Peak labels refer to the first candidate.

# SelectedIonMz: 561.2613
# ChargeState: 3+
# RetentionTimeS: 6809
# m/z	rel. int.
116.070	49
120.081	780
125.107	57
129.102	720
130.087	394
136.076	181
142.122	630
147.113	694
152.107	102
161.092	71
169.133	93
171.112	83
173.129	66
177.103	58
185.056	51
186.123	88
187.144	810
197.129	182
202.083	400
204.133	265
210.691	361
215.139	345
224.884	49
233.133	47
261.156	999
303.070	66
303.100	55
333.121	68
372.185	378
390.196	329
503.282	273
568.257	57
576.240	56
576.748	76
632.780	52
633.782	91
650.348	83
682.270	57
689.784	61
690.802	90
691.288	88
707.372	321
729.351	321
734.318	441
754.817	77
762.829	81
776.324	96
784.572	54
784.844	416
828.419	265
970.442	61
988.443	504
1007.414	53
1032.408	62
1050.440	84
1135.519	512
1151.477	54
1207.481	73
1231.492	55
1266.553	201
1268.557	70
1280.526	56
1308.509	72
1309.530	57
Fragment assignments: -
Putative IDs: no reliable match

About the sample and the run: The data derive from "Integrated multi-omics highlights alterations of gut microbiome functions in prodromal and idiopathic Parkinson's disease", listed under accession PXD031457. Fecal proteins reduced (DTT), alkylated (iodoacetamide), SP3 bead clean-up, trypsin digestion, two peptide elution fractions; nanoLC on Acclaim PepMap C18 coupled via TriVersa NanoMate to Q Exactive HF, full MS 350-1550 m/z at 120,000 resolution, label-free. Sample details: organism: human gut metagenome; material: feces; clinical group: idiopathic REM sleep behaviour disorder. The proteins were cleaved with trypsin. The peptides were measured on Q Exactive HF.